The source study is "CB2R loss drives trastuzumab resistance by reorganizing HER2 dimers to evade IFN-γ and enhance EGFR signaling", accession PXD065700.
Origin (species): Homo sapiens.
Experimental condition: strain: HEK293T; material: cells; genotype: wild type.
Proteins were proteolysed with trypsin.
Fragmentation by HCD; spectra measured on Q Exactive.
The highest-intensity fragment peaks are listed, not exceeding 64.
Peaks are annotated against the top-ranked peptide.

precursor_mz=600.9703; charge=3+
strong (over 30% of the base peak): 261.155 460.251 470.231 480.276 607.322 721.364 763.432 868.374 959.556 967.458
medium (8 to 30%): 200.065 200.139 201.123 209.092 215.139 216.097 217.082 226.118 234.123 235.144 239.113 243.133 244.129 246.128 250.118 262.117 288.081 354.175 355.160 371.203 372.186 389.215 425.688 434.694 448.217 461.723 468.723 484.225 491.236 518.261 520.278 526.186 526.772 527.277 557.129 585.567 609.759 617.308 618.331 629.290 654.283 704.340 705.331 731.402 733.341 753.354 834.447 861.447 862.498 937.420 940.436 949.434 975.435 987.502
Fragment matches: 217.082 internal DT; 234.123 internal NF-CO; 239.113 internal TH; 244.129 y2-NH3; 261.155 y2; 262.117 internal NF; 288.081 b2; 371.203 y3-H2O; 372.186 y3-NH3; 389.215 y3; 425.688 b7-H2O++; 434.694 b7++; 460.251 y4; 484.225 b8++; 526.186 b4; 607.322 y5; 654.283 b5; 704.340 y6-NH3; 721.364 y6; 753.354 b6; 834.447 y7; 868.374 b7; 949.434 b8-H2O; 967.458 b8
Top candidate: (cam)-DDTHKVDVINFAQNK
Estimated confidence: 0.60
Observed mass: 1799.889 Da